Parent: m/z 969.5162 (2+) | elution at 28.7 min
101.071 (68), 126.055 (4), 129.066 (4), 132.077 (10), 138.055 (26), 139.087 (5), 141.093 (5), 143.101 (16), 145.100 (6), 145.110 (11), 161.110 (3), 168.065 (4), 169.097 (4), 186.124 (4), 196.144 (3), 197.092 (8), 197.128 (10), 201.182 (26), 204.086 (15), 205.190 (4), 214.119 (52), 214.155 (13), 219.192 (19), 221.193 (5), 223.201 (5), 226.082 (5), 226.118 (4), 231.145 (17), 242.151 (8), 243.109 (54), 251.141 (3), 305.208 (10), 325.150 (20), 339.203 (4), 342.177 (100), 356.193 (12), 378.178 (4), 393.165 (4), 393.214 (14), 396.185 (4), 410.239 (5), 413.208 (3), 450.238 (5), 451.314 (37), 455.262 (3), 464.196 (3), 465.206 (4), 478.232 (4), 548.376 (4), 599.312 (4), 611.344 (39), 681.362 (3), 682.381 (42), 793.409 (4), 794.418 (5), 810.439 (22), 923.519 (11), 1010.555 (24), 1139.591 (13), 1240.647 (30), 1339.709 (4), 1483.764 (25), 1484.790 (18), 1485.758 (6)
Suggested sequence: VNQIGSVTESIQAC[+57.0215]K[+304.2054] - 0.50 / VNQIGSVTESLQAC[+57.0215]K[+304.2054] - 0.50
Fragment ions, assuming the first: 451.314 y(1) +K[+304.2054] | 611.344 y(2) +C[+57.0215] | 682.381 y(3) +A | 810.439 y(4) +Q | 923.519 y(5) +I | 1010.555 y(6) +S | 1139.591 y(7) +E | 1240.647 y(8) +T | 1339.709 y(9) +V | 1483.764 y(11) +GS | 214.119 b(2) +VN | 342.177 b(3) +Q | 455.262 b(4) +I | 599.312 b(6) +GS | 793.409 y(4)-NH3 | 197.092 b(2)-NH3 | 325.150 b(3)-NH3 | 681.362 b(7)-NH3 | 186.124 a(2) | 214.155 int QI-CO | 242.151 int QI | 243.109 int NQ | 356.193 int NQI | 101.071 Q immonium | 305.208 tag ion

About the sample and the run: The protease used was trypsin. Source instrument: Q Exactive.